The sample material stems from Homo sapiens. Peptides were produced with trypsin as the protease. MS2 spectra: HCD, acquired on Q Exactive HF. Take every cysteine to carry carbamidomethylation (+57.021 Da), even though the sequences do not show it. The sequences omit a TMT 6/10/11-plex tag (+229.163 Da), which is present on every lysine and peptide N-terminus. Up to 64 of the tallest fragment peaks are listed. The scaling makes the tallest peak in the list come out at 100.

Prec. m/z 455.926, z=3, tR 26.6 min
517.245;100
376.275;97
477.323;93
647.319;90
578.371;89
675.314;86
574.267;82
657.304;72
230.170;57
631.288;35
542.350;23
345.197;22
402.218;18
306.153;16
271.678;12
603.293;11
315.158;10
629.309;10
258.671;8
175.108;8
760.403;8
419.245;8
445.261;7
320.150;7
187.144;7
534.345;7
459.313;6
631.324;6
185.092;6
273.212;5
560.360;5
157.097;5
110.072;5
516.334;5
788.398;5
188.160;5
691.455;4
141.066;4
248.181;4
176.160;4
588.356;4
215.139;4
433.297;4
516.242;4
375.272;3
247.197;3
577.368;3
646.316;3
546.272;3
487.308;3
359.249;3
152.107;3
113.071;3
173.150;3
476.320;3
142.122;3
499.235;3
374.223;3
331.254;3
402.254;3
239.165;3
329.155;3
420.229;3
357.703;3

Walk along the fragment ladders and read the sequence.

Precursor record: m/z 455.926 | charge 3+ | neutral mass 1364.756 Da.

y ladder, read from the C-terminal end, beginning with water plus a proton (19.018):
y1 376.275: +357.257 = K(+229.16)
y2 477.323: +101.048 = T
y3 578.371: +101.048 = T
y4 691.455: +113.084 = L/I
Subtract the last y ion from the whole peptide (MH+): 674.31 = a gap of unknown composition

b series, reading in from the N-terminus, initial value a proton (1.007):
b1 345.197: +344.190 = D with the terminal +229.16
b2 402.218: +57.021 = G
b3 517.245: +115.027 = D
b4 574.267: +57.022 = G
b5 675.314: +101.047 = T
b6 788.398: +113.084 = L/I
Remaining mass between the last b ion and MH+ - H2O: 559.35 = a gap of unknown composition

The matching peptide is DGDGTITTK; 1364.755 Da is its calculated mass. The masses do not tell L from I, so that choice is not read from the ladders.

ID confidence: 99%
Identified fragments: {"y1": 376.275, "y2": 477.323, "y2^2": 239.165, "y3": 578.371, "y4": 691.455, "b1": 345.197, "b2": 402.218, "b3": 517.245, "b4": 574.267, "b5": 675.314, "b6": 788.398, "y1-17": 359.249, "y2-18": 459.313, "y3-18": 560.360, "b3-18": 499.235, "b5-18": 657.304, "a2": 374.223, "a4": 546.272, "a5": 647.319, "a6": 760.403, "int(TI-28)": 187.144, "int(TI)": 215.139, "tag ion": 230.170}